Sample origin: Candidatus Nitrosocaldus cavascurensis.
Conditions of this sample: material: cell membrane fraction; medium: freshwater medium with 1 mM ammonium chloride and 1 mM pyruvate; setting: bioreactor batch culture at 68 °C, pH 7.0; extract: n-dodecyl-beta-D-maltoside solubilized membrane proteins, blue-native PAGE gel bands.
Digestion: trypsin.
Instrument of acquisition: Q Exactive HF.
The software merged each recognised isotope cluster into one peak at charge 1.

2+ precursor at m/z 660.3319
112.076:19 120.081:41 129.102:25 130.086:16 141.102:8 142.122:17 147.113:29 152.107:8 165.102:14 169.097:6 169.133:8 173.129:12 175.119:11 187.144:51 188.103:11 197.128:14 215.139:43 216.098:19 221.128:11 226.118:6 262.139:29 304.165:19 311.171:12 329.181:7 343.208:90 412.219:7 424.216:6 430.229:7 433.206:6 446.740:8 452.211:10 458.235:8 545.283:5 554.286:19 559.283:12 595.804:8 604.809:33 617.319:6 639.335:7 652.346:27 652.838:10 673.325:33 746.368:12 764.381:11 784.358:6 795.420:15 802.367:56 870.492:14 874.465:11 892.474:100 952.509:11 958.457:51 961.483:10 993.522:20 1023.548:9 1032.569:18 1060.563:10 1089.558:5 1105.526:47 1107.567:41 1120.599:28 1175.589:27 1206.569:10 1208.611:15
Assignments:
m/z 175.119: y1
m/z 343.208: y3
m/z 458.235: y4
m/z 559.283: y5
m/z 673.325: y6
m/z 802.367: y7
m/z 958.457: y8
m/z 1105.526: y9
m/z 1206.569: y10
m/z 215.139: b2
m/z 784.358: y7-H2O
m/z 197.128: b2-H2O
m/z 187.144: a2
m/z 433.206: internal-FK[Formyl]E
m/z 120.081: immonium F
Rank 1: LTFK[Formyl]ENTDPAR [90%]
Calculated mass: 1318.6517 Da | Share of listed intensity explained: 38% | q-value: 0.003 | Protein: Putative Surface associated S-layer protein (NCAV_0187, A0A2K5AP30) | Order not shown by the fragments: P9-A10